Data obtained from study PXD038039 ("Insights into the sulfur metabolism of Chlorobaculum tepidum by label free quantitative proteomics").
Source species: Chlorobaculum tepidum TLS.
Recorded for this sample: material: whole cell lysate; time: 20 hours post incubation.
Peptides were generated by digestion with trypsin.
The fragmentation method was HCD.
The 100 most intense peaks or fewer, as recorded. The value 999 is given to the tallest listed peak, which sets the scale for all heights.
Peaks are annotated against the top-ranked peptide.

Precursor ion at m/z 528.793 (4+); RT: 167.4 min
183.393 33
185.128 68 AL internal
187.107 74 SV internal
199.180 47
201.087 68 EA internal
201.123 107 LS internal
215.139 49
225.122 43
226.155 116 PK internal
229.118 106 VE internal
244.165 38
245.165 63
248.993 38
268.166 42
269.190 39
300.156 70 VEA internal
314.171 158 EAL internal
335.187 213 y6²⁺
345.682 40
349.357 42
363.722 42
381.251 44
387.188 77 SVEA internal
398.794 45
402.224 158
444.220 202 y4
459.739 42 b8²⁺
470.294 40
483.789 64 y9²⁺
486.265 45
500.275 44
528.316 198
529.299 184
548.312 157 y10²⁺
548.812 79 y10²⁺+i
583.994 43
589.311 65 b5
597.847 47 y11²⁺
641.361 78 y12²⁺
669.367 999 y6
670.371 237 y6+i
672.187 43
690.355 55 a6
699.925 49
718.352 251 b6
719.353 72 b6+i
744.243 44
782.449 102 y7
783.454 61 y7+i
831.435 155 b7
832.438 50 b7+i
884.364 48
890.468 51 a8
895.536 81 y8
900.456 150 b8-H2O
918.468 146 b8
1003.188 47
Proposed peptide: GFLRDELSVEALIPKPGDR
Conf.: 99%
Competing matches: none
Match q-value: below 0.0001
Protein match: Metallo-beta-lactamase superfamily protein (CT0598, Q8KET4)